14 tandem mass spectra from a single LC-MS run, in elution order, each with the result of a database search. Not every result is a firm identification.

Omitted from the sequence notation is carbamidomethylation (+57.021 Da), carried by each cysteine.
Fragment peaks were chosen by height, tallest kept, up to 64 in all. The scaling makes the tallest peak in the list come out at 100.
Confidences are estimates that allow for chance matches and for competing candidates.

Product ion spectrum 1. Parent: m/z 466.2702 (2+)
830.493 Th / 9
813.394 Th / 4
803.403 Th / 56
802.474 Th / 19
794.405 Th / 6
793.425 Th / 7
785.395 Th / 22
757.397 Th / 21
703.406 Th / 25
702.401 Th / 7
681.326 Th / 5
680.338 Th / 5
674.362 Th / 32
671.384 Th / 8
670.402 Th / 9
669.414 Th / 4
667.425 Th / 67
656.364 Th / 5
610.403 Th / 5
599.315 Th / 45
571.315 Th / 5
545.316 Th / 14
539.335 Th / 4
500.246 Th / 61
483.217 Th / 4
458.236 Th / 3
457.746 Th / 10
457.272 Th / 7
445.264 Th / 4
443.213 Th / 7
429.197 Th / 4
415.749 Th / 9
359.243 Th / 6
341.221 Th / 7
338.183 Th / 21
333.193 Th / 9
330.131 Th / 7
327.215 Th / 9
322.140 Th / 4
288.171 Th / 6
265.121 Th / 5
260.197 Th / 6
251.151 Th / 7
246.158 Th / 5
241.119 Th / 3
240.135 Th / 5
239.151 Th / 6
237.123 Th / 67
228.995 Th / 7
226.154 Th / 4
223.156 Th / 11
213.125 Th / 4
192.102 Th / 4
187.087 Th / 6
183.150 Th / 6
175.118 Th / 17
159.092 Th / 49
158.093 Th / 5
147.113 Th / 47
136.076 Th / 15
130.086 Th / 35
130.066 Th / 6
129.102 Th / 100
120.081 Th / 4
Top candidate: TYGLRPPK
Probability correct: 60%
Measured neutral mass: 930.526 Da
Peak annotations: 147.113 -> y1, 341.221 -> y3, 610.403 -> y5, 667.425 -> y6, 830.493 -> y7, 415.749 -> y7^2, 265.121 -> b2, 322.140 -> b3, 129.102 -> y1-H2O, 130.086 -> y1-NH3, 226.154 -> y2-H2O, 237.123 -> a2, 457.272 -> prec-H2O^2, 327.215 -> int(GLR), 136.076 -> immonium Y

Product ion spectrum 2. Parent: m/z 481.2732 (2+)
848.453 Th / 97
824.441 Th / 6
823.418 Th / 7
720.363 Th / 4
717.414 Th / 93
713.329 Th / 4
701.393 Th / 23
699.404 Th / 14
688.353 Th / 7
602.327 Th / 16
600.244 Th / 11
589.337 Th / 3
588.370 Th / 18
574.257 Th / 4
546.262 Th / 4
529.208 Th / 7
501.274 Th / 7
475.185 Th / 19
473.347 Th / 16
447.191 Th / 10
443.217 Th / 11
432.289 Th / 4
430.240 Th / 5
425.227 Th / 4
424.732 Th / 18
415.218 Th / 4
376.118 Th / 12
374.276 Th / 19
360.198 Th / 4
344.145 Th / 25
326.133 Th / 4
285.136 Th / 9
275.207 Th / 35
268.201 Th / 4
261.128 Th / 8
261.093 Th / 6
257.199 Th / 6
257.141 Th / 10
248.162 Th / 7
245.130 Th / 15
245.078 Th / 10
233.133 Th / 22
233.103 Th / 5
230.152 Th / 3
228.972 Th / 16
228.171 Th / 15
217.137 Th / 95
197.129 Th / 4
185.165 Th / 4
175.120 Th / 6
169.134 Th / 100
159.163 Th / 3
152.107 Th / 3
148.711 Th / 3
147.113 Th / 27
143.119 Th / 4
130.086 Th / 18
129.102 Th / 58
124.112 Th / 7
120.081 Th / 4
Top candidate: IMEDVVKK
Probability correct: 99%
Monoisotopic mass: 960.5314 Da
Precursor error: +0.5 ppm
Measured neutral mass: 960.532 Da
Stretches of unproven order: none
Peak annotations: 147.113 -> y1, 275.207 -> y2, 374.276 -> y3, 473.347 -> y4, 588.370 -> y5, 717.414 -> y6, 848.453 -> y7, 424.732 -> y7^2, 245.130 -> b2, 129.102 -> y1-H2O, 130.086 -> y1-NH3, 257.199 -> y2-H2O, 699.404 -> y6-H2O, 217.137 -> a2, 228.171 -> int(VK), 245.078 -> int(ED), 261.093 -> int(ME), 326.133 -> int(EDV-H2O), 344.145 -> int(EDV), 376.118 -> int(MED), 443.217 -> int(EDVV), 475.185 -> int(MEDV)

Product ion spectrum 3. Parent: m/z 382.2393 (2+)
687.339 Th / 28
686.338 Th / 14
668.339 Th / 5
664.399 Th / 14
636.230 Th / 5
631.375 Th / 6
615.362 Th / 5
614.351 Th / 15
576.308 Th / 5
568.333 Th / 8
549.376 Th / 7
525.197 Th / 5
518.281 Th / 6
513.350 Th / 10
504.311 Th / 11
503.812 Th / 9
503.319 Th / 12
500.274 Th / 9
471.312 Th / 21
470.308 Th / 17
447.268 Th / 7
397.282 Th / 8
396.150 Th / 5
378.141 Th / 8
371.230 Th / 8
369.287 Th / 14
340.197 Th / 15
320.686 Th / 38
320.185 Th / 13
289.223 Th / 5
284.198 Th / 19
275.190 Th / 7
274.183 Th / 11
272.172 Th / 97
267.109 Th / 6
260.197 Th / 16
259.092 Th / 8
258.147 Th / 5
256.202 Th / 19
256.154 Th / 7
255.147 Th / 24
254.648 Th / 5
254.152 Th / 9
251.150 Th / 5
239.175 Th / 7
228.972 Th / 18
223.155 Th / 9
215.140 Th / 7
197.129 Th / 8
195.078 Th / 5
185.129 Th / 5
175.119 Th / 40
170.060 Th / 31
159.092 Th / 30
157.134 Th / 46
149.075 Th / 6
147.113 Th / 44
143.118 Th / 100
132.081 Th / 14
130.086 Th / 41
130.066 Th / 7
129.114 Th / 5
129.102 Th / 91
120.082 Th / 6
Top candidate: unidentified
Measured neutral mass: 762.464 Da

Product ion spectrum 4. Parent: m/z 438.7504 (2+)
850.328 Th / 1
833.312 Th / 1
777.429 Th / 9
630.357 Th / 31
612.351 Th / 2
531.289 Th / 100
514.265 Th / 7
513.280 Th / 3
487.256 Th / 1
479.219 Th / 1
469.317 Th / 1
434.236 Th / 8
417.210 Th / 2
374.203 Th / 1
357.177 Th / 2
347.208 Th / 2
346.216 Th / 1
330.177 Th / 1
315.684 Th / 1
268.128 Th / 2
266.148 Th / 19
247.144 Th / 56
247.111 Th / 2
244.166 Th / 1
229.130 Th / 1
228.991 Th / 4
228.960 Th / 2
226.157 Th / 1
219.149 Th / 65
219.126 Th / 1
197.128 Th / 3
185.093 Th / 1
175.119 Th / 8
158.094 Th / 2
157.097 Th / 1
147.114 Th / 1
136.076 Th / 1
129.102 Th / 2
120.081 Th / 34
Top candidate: VFVPSTAR
Probability correct: 95%
Monoisotopic mass: 875.4865 Da
Precursor error: -0.3 ppm
Measured neutral mass: 875.486 Da
Stretches of unproven order: T6-A7
Peak annotations: 175.119 -> y1, 347.208 -> y3, 434.236 -> y4, 531.289 -> y5, 266.148 -> y5^2, 630.357 -> y6, 315.684 -> y6^2, 777.429 -> y7, 247.144 -> b2, 346.216 -> b3, 158.094 -> y1-NH3, 330.177 -> y3-NH3, 417.210 -> y4-NH3, 513.280 -> y5-H2O, 514.265 -> y5-NH3, 612.351 -> y6-H2O, 229.130 -> b2-H2O, 219.149 -> a2, 157.097 -> int(PS-CO), 185.093 -> int(PS), 197.128 -> int(VP), 357.177 -> int(PSTA), 120.081 -> immonium F

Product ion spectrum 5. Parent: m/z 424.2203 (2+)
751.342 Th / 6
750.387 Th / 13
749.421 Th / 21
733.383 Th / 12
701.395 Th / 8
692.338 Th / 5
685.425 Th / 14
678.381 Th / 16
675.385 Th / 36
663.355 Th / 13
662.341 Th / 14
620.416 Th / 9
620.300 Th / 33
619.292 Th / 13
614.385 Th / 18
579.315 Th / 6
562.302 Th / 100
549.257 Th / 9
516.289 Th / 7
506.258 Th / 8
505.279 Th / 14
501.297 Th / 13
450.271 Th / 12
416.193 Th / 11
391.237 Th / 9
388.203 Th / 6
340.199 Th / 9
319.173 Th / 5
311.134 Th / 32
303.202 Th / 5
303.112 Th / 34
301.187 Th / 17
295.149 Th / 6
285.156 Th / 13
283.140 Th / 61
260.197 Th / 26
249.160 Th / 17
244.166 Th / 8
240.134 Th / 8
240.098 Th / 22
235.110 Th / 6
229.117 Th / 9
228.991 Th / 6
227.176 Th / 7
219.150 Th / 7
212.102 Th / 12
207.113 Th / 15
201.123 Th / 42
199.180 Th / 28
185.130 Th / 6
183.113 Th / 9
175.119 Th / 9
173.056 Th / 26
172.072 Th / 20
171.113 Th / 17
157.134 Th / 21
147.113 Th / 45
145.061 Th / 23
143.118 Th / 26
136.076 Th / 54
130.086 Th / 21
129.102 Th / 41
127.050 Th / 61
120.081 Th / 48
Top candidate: GDLGNMLK
Probability correct: 98%
Monoisotopic mass: 846.4269 Da
Precursor error: -1.1 ppm
Measured neutral mass: 846.426 Da
Stretches of unproven order: G1-D2
Peak annotations: 147.113 -> y1, 260.197 -> y2, 391.237 -> y3, 505.279 -> y4, 562.302 -> y5, 675.385 -> y6, 173.056 -> b2, 129.102 -> y1-H2O, 130.086 -> y1-NH3, 145.061 -> a2, 285.156 -> int(LGN), 303.112 -> int(GNM), 416.193 -> int(LGNM)

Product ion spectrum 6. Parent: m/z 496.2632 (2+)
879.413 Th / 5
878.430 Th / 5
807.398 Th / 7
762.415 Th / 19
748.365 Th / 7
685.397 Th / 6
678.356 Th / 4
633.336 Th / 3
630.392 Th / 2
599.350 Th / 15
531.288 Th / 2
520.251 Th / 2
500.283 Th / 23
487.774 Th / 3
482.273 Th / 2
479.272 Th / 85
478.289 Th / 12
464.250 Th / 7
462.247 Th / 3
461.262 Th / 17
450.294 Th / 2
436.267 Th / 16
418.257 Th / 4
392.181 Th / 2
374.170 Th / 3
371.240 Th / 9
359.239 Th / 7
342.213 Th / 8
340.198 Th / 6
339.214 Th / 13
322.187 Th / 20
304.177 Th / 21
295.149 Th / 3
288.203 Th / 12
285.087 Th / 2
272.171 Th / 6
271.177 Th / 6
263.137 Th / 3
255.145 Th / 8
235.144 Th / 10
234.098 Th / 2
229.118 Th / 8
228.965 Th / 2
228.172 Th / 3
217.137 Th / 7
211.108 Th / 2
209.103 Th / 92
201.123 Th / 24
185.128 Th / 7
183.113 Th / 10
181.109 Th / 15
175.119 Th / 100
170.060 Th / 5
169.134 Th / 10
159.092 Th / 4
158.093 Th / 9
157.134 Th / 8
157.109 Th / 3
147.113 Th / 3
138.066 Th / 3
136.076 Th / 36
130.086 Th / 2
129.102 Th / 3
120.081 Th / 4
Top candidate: LAEFENIR
Probability correct: 90%
Monoisotopic mass: 990.5134 Da
Precursor error: -1.6 ppm
Measured neutral mass: 990.512 Da
Stretches of unproven order: E5-N6
Peak annotations: 175.119 -> y1, 288.203 -> y2, 531.288 -> y4, 678.356 -> y5, 807.398 -> y6, 878.430 -> y7, 185.128 -> b2, 157.109 -> y1-H2O, 158.093 -> y1-NH3, 271.177 -> y2-NH3, 157.134 -> a2, 120.081 -> immonium F
Likely co-fragmented peptide: EVYVEVPR (2+), giving 229.118 -> b2, 272.171 -> y2, 371.240 -> y3, 392.181 -> b3, 500.283 -> y4, 599.350 -> y5, 762.415 -> y6

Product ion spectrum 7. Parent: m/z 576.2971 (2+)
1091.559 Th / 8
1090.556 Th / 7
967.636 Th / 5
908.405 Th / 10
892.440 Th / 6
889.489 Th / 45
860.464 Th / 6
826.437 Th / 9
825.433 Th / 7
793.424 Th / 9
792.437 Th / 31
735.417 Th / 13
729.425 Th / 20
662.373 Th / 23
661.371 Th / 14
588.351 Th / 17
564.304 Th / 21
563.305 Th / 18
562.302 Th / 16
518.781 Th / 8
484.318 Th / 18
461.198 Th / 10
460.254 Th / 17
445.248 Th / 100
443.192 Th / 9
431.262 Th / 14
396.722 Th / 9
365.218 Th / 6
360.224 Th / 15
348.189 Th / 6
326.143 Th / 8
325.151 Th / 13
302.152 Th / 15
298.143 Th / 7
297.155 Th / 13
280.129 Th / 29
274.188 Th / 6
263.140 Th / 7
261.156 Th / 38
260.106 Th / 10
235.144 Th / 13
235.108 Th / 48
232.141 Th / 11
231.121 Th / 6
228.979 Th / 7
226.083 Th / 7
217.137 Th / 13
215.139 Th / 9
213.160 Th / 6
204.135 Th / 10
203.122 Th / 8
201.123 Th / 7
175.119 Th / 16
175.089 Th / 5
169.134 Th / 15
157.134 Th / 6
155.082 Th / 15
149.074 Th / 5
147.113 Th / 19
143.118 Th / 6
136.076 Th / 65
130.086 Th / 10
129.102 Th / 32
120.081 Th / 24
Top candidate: unassigned
Measured neutral mass: 1150.580 Da

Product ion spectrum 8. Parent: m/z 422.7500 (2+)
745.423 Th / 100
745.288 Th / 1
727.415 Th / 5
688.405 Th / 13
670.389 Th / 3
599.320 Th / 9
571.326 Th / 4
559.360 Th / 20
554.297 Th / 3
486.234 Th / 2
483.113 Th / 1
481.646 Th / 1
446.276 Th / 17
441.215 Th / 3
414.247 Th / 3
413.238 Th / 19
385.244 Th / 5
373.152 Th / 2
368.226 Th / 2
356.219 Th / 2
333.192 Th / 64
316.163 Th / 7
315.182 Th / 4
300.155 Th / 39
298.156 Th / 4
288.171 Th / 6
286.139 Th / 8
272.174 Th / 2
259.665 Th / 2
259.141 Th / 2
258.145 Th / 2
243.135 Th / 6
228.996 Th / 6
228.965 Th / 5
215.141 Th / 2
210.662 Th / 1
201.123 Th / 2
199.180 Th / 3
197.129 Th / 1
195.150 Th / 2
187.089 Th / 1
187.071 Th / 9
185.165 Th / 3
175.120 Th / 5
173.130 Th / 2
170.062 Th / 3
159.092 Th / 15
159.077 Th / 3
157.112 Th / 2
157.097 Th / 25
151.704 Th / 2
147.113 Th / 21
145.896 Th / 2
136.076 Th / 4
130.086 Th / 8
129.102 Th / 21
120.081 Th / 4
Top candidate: VGELLWK
Probability correct: 98%
Monoisotopic mass: 843.4854 Da
Precursor error: +0.0 ppm
Measured neutral mass: 843.485 Da
Stretches of unproven order: none
Peak annotations: 147.113 -> y1, 333.192 -> y2, 446.276 -> y3, 559.360 -> y4, 688.405 -> y5, 745.423 -> y6, 157.097 -> b2, 286.139 -> b3, 130.086 -> y1-NH3, 315.182 -> y2-H2O, 316.163 -> y2-NH3, 670.389 -> y5-H2O, 727.415 -> y6-H2O, 129.102 -> a2, 258.145 -> a3, 159.077 -> int(GE-CO), 187.071 -> int(GE), 215.141 -> int(EL-CO), 243.135 -> int(EL), 300.155 -> int(GEL), 356.219 -> int(ELL), 413.238 -> int(GELL), 159.092 -> immonium W

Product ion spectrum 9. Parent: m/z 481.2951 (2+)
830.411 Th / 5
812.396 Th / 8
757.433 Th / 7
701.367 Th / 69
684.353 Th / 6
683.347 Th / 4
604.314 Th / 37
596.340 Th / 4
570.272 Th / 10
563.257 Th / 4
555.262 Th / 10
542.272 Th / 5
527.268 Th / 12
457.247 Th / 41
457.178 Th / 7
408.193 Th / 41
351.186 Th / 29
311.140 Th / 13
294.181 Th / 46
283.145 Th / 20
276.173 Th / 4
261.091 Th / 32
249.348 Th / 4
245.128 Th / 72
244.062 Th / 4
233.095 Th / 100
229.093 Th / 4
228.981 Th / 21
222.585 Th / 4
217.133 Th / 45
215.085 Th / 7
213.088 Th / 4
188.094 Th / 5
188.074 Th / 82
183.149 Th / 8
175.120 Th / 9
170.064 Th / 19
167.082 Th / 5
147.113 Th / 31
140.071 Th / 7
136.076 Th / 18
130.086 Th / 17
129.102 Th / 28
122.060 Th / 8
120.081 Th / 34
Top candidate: no reliable match
Measured neutral mass: 960.576 Da

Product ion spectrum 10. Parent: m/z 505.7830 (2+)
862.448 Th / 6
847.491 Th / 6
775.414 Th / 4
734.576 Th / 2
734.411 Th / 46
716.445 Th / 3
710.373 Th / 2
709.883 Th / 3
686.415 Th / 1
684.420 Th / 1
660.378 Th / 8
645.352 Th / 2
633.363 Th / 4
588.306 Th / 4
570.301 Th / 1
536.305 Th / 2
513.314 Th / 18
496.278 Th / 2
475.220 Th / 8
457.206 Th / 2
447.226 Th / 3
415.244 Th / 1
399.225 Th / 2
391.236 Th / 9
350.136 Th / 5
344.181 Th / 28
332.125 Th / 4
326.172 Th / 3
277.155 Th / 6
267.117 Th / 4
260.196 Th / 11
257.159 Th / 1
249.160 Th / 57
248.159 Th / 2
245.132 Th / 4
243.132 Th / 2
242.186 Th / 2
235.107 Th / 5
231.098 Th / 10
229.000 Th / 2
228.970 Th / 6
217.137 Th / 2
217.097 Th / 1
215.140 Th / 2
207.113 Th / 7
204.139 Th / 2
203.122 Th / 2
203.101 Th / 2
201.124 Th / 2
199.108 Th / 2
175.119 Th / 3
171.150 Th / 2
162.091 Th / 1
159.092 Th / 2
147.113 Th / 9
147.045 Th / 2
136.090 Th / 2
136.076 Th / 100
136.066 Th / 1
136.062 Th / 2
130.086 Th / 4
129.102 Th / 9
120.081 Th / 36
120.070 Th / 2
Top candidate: YITELMLK
Probability correct: 90%
Monoisotopic mass: 1009.5518 Da
Precursor error: -0.4 ppm
Measured neutral mass: 1009.551 Da
Stretches of unproven order: E4-L5
Peak annotations: 147.113 -> y1, 260.196 -> y2, 391.236 -> y3, 633.363 -> y5, 734.411 -> y6, 847.491 -> y7, 277.155 -> b2, 129.102 -> y1-H2O, 130.086 -> y1-NH3, 242.186 -> y2-H2O, 415.244 -> y7-H2O^2, 249.160 -> a2, 203.101 -> int(TE-CO), 215.140 -> int(IT), 217.137 -> int(LM-CO), 231.098 -> int(TE), 243.132 -> int(EL), 245.132 -> int(LM), 326.172 -> int(ITE-H2O), 344.181 -> int(ITE), 475.220 -> int(TELM), 136.076 -> immonium Y

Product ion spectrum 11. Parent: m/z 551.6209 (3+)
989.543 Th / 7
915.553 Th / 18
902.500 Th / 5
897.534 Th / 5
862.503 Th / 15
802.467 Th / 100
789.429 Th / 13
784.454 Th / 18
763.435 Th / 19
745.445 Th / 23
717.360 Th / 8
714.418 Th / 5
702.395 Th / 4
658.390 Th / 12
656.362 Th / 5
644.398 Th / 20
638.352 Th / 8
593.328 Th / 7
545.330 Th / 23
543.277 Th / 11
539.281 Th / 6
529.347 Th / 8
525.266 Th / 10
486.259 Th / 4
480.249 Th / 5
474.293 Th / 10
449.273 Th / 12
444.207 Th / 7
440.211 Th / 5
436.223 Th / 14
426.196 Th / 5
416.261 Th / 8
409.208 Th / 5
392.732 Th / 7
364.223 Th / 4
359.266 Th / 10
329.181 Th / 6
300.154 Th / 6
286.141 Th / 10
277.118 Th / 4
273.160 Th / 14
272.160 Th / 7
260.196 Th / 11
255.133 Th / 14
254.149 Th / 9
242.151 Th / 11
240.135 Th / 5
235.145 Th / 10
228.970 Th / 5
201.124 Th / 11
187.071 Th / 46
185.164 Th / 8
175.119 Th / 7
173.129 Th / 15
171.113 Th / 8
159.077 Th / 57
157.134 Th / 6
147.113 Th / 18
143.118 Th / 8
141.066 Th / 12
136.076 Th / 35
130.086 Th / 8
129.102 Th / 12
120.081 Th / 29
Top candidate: KITMQDFMEIIQR
Probability correct: 90%
Monoisotopic mass: 1651.8426 Da
Precursor error: -1.0 ppm
Measured neutral mass: 1651.841 Da
Stretches of unproven order: K1-D6, I11-Q12
Peak annotations: 175.119 -> y1, 416.261 -> y3, 529.347 -> y4, 658.390 -> y5, 789.429 -> y6, 717.360 -> b6, 120.081 -> immonium F
Likely co-fragmented peptide: DALGTVADVIK (2+), giving 147.113 -> y1, 187.071 -> b2, 260.196 -> y2, 300.154 -> b3, 359.266 -> y3, 474.293 -> y4, 545.330 -> y5, 644.398 -> y6, 745.445 -> y7, 802.467 -> y8, 915.553 -> y9

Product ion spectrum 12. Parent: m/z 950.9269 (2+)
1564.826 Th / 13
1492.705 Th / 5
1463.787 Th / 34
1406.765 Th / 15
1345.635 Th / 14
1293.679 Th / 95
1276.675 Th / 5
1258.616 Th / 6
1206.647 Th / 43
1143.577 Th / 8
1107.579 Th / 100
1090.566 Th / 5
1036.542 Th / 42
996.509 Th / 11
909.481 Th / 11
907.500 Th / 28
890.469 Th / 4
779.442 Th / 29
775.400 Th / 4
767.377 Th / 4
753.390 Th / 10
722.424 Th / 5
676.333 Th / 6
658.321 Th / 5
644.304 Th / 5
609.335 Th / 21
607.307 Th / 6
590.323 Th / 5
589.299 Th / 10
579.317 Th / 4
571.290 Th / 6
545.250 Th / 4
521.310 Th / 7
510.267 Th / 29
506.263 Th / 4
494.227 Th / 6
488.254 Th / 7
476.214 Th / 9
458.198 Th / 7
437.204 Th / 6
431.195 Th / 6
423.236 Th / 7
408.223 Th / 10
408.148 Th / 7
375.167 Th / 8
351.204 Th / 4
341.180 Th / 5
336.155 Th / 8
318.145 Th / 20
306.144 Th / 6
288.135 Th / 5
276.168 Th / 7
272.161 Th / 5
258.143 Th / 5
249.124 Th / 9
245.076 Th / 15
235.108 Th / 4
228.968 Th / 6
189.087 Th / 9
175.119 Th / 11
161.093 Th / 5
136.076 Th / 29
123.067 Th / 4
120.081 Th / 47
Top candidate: not identified
Measured neutral mass: 1899.839 Da
Several fragments fit a peptide of similar m/z: TSFTGLSVAEQGIVSFTR (2+), giving 175.119 -> y1, 189.087 -> b2, 276.168 -> y2, 336.155 -> b3, 423.236 -> y3, 437.204 -> b4, 494.227 -> b5, 510.267 -> y4, 607.307 -> b6, 609.335 -> y5, 722.424 -> y6, 779.442 -> y7, 907.500 -> y8, 1036.542 -> y9, 1107.579 -> y10, 1206.647 -> y11, 1293.679 -> y12, 1406.765 -> y13, 1463.787 -> y14, 1564.826 -> y15

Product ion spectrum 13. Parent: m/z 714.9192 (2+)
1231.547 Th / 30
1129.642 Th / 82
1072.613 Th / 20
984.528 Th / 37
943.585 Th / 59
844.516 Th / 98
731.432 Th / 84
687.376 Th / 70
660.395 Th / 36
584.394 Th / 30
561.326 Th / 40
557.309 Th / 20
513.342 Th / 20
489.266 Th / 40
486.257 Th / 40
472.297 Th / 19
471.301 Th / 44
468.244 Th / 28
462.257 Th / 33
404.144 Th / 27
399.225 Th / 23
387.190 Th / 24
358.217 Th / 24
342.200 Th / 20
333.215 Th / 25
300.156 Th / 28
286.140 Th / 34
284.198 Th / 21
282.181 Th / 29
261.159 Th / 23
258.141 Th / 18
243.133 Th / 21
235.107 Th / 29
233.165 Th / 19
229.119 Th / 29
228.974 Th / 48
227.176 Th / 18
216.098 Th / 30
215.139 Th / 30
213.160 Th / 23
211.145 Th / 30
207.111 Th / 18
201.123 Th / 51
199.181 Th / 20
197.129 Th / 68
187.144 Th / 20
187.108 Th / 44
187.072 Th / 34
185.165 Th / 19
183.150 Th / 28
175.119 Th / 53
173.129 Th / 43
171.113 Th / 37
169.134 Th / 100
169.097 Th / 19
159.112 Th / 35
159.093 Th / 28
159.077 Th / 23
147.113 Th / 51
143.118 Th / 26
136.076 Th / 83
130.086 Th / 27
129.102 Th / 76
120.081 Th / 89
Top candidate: VTLGEVVAVVESVK
Probability correct: 98%
Monoisotopic mass: 1427.8235 Da
Precursor error: +0.2 ppm
Measured neutral mass: 1427.824 Da
Stretches of unproven order: V1-T2, L3-V7, S12-V13
Peak annotations: 147.113 -> y1, 333.215 -> y3, 462.257 -> y4, 561.326 -> y5, 660.395 -> y6, 731.432 -> y7, 201.123 -> b2, 129.102 -> y1-H2O, 130.086 -> y1-NH3, 173.129 -> a2

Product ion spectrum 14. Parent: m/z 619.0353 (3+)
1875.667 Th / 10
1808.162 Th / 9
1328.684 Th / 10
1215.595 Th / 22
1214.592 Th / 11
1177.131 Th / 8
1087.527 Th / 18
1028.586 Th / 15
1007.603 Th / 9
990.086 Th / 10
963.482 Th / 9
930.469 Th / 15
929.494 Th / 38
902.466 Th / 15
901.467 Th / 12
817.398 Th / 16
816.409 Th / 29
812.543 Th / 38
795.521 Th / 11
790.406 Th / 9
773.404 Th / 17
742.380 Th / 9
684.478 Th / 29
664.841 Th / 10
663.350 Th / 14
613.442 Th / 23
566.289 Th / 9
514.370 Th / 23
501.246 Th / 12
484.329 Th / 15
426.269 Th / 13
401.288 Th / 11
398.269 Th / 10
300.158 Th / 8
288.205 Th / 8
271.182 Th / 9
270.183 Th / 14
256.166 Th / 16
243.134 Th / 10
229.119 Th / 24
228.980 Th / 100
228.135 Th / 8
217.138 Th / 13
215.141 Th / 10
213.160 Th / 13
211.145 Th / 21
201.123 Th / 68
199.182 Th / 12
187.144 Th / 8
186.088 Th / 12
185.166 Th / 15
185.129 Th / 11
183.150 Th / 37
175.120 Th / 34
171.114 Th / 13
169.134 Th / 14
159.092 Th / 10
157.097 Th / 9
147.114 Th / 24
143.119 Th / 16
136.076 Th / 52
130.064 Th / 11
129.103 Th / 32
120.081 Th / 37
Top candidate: no reliable match
Measured neutral mass: 1854.084 Da

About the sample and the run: Sample details: organism: Metallosphaera javensis; material: whole cells; treatment: none (host monoculture). The sample was digested using trypsin. How were the spectra acquired? On Orbitrap Exploris 480, using HCD.